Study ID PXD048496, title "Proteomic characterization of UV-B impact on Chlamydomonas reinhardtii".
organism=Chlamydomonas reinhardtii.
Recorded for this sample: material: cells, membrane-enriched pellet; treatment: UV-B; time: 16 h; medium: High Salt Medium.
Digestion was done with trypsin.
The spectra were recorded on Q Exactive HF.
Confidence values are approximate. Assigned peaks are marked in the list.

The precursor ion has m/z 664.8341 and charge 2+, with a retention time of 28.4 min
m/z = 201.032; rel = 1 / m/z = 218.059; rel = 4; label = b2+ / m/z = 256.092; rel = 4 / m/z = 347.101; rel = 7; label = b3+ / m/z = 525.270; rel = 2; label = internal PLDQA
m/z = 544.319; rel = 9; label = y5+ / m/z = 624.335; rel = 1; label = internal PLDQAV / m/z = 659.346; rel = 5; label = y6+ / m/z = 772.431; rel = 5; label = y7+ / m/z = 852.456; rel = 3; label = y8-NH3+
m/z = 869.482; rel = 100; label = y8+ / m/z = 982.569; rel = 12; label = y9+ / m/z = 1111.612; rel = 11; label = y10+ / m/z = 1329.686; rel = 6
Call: GC[Carbamidomethyl]ELPLDQAVAR
Chance of being right: 99%
Modifications: carbamidomethylation on C2
Theoretical neutral mass: 1327.6554 Da
Backbone bonds with an ion: 6 of 11
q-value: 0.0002